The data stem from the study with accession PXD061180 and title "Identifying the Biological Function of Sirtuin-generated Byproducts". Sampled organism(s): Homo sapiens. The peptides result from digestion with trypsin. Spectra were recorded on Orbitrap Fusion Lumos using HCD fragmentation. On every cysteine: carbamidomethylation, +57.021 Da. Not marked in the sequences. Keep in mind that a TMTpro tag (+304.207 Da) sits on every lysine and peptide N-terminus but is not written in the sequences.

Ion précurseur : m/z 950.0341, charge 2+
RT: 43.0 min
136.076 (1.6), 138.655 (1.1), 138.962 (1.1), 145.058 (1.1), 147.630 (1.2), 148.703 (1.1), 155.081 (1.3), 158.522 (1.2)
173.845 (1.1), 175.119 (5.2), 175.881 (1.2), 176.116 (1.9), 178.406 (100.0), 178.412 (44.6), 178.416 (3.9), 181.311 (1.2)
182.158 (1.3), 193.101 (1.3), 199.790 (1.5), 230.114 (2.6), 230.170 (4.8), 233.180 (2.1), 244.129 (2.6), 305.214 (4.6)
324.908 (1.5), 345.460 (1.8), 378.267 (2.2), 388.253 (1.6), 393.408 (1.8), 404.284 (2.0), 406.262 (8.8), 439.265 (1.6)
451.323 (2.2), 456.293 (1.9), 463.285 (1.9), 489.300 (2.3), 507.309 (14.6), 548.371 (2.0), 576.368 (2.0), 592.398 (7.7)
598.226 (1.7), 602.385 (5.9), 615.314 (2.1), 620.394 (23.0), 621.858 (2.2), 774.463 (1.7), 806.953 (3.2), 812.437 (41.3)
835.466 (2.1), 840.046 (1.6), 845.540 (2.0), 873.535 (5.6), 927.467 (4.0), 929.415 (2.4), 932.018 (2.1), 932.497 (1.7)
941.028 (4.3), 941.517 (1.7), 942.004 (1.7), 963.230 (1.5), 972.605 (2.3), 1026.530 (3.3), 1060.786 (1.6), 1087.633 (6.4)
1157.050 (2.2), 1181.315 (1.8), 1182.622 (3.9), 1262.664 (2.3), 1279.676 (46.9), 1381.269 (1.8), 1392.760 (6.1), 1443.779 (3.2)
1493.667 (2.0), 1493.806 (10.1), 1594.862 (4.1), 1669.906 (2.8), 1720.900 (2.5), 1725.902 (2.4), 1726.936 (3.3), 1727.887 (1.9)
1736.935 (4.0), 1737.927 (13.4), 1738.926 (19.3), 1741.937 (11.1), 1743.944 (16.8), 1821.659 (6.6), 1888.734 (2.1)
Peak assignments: 1279.676 [y13]; 812.437 [y8]; 620.394 [b3]; 507.309 [b2]; 1493.806 [y15]; 406.262 [b1]; 592.398 [a3]; 1087.633 [b8]; 1392.760 [y14]; 602.385 [b3-H2O]; 873.535 [b6]; 175.119 [y1]; 305.214 [intact tag]; 941.028 [prec-H2O(2+)]; 927.467 [y9]; 1182.622 [y12]; 1026.530 [y10]; 1443.779 [b12]; 972.605 [b7]; 489.300 [b2-H2O]; 378.267 [a1]; 845.540 [a6]; 456.293 [y4]; 941.517 [prec-NH3(2+)]; 774.463 [b5]; 439.265 [y4-NH3]; 155.081 [internal-PG]
Top candidate: TTLPGVVN(+0.98)GANNPAIR (99%)
Molecular formula: C76[13C]7H140N22[15N]2O26; Calculated mass: 1898.0546 Da; Mass error: -0.5 ppm; Explained intensity: 41%; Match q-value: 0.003; Measured neutral mass: 1898.054 Da; Order not shown by the fragments: G9-N12, P13-I15